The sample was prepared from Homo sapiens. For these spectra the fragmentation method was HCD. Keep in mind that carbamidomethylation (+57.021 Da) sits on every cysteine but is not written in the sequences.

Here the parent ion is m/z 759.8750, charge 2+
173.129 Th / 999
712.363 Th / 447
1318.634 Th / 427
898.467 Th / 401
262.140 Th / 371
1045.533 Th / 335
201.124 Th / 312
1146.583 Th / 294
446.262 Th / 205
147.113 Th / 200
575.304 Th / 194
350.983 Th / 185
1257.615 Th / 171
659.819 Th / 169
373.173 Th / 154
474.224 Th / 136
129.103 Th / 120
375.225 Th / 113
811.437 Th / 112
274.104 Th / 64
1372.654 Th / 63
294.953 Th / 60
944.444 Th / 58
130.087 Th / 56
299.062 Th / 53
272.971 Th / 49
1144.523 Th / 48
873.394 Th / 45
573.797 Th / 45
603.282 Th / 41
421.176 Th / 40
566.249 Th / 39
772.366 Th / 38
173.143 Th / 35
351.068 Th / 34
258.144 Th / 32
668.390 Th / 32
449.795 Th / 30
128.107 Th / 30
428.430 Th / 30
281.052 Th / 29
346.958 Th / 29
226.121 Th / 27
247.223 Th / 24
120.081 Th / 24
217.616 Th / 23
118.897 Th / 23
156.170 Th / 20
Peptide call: SIGDTFSVHEAIDK
Estimated confidence: almost certain
PTMs: none
Explained intensity: 87%
Cleavages seen: 12 of 13
Source protein: HEAT repeat-containing protein 5A (HEATR5A, Q86XA9)
Residues: 81-94
Precursor neutral mass: 1517.735 Da
Order taken from the database: S1-I2
Peak annotations: 120.08 = F immonium, 129.10 = y1-18, 130.09 = y1-17, 147.11 = y1, 173.13 = a2, 201.12 = b2, 258.14 = b3, 262.14 = y2, 274.10 = int(GDT), 373.17 = b4, 375.23 = y3, 421.18 = int(GDTF), 446.26 = y4, 474.22 = b5, 573.80 = y10^2+, 575.30 = y5, 603.28 = b6-18, 659.82 = y12^2+, 712.36 = y6, 811.44 = y7, 898.47 = y8, 944.44 = b9, 1045.53 = y9, 1144.52 = b11, 1146.58 = y10, 1257.62 = b12, 1318.63 = y12, 1372.65 = b13